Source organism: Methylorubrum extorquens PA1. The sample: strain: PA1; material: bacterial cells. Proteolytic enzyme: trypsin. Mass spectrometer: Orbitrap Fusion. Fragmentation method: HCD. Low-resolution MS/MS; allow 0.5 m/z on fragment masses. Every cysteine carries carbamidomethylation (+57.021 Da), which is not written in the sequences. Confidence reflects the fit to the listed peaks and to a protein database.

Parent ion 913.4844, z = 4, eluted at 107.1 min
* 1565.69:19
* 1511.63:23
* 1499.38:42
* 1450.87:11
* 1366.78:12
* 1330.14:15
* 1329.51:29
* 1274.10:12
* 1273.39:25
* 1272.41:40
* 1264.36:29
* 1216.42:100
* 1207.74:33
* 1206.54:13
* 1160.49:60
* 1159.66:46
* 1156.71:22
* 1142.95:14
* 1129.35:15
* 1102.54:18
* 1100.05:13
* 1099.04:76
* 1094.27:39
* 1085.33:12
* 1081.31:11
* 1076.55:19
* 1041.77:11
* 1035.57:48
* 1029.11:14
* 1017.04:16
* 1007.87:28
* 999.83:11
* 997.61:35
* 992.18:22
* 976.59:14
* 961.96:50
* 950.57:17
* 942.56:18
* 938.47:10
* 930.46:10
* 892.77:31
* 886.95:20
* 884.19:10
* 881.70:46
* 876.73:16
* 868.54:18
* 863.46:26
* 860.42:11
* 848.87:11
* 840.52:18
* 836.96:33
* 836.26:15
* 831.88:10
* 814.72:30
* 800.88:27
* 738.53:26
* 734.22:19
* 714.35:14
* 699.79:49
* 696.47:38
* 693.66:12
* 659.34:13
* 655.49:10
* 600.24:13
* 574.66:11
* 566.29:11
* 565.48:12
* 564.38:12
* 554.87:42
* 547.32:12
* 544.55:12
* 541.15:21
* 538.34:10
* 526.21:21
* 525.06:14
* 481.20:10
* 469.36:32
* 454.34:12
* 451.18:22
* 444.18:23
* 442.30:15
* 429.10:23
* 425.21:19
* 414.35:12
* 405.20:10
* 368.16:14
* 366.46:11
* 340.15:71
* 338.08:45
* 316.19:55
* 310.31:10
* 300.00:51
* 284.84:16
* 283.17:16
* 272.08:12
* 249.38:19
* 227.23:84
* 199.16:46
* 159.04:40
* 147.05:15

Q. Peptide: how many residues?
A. Its length is 31 residues.

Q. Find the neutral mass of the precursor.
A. 3649.908 Da, calculated as (m/z − 1.00728) × 4.

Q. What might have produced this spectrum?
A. {"LLLWEPELLLLDEPTNHLDAETVNWLEGHLK": 0.99}

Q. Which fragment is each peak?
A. 147.05: y1, 454.34: y4, 696.47: y6, 1511.63: y13, 881.70: y15^2, 938.47: y16^2, 1102.54: y19^2, 1159.66: y20^2, 1216.42: y21^2, 1272.41: y22^2, 1329.51: y23^2, 999.83: y26^3, 227.23: b2, 340.15: b3, 526.21: b4, 655.49: b5, 863.46: b7-H2O, 976.59: b8-H2O, 199.16: a2, 159.04: immonium W

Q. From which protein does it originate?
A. Energy-dependent translational throttle protein EttA (ettA, A0A1S1P0Y7), residues 171 to 201.

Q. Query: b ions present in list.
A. b2, b3, b4 and b5.